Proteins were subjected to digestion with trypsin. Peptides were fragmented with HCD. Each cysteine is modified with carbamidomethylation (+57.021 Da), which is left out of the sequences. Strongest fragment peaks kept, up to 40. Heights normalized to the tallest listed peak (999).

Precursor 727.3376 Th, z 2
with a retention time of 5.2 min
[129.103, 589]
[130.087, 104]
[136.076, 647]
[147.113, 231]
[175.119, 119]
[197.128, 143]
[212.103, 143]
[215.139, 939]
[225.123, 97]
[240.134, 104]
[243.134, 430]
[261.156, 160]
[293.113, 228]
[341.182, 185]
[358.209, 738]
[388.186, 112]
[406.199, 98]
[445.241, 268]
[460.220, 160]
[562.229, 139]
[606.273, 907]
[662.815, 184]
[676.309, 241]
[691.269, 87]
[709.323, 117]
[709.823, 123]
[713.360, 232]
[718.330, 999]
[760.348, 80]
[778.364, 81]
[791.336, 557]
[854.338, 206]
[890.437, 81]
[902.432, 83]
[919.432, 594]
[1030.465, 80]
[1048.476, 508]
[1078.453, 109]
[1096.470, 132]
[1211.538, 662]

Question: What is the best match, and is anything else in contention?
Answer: EIYEKDCASPNK, 0.99

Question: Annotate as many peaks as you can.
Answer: y1 +K at 147.113 | y2 +N at 261.156 | y3 +P at 358.209 | y4 +S at 445.241 | y6 +CA at 676.309 | y7 +D at 791.336 | y8 +K at 919.432 | y8^2+ at 460.220 | y9 +E at 1048.476 | y10 +Y at 1211.538 | y10^2+ at 606.273 | y11^2+ +I at 662.815 | b2 +EI at 243.134 | b3 +Y at 406.199 | b6 +EKD at 778.364 | b9 +CAS at 1096.470 | y1-H2O at 129.103 | y1-NH3 at 130.087 | y3-NH3 at 341.182 | y9-H2O at 1030.465 | b2-H2O at 225.123 | b3-H2O at 388.186 | b6-H2O at 760.348 | b9-H2O at 1078.453 | a2 at 215.139 | precursor-H2O^2+ at 718.330 | internal-PN at 212.103 | internal-YE at 293.113 | Imm-Y at 136.076